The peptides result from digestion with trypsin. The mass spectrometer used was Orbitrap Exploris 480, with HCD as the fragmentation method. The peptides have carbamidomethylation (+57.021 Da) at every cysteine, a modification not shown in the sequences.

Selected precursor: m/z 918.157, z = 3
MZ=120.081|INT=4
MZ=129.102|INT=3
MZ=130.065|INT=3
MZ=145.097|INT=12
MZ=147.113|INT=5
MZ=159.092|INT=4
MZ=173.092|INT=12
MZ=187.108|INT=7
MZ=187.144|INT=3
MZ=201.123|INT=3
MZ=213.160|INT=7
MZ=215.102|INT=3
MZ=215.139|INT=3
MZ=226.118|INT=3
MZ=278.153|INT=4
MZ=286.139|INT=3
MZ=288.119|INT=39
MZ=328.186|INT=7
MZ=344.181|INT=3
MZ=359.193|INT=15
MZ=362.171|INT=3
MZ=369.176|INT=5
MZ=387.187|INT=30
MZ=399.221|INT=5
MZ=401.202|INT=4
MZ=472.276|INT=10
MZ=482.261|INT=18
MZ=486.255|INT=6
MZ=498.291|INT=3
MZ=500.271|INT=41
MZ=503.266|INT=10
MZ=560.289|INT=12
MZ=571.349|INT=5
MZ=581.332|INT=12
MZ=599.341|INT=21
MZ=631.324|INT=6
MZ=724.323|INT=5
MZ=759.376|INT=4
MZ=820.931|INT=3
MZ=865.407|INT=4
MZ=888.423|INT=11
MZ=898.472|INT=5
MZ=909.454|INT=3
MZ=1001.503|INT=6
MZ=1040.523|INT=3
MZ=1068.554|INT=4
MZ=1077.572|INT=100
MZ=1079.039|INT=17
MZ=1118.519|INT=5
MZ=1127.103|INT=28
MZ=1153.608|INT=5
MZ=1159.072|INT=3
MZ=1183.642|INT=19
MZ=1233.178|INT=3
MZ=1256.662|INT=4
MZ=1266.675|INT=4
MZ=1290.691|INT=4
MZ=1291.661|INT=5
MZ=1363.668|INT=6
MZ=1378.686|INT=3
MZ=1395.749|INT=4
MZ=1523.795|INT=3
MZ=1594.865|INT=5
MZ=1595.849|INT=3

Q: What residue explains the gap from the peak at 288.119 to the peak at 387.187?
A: A difference of 99.068 is observed; it matches valine (V), residue mass 99.068.

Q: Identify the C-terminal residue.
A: It is lysine (K).

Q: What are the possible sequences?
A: TADVLVPTVTDRIDAALIEQAGPQMK
Posterior probability: 99%

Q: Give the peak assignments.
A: [(147.113, "y1"), (278.153, "y2"), (503.266, "y4"), (560.289, "y5"), (631.324, "y6"), (759.376, "y7"), (888.423, "y8"), (1001.503, "y9"), (1256.662, "y12"), (1077.572, "y20^2+"), (1127.103, "y21^2+"), (1183.642, "y22^2+"), (1233.178, "y23^2+"), (1290.691, "y24^2+"), (173.092, "b2"), (288.119, "b3"), (387.187, "b4"), (500.271, "b5"), (599.341, "b6"), (129.102, "y1-H2O"), (1068.554, "y20-H2O^2+"), (369.176, "b4-H2O"), (482.261, "b5-H2O"), (581.332, "b6-H2O"), (145.097, "a2"), (359.193, "a4"), (472.276, "a5"), (571.349, "a6"), (187.108, "int(DV-CO)"), (201.123, "int(TV)"), (213.160, "int(VL)"), (215.102, "int(DV)"), (226.118, "int(PQ)"), (286.139, "int(ADV)"), (328.186, "int(DVL)"), (399.221, "int(ADVL)")]

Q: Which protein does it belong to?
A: Glyoxylate reductase (gyaR1, Q1MN18, Rhizobium johnstonii), residues 49 to 74 (other genes whose proteins hold it: 7).

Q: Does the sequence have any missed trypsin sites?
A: Yes: after R12 (1 in all).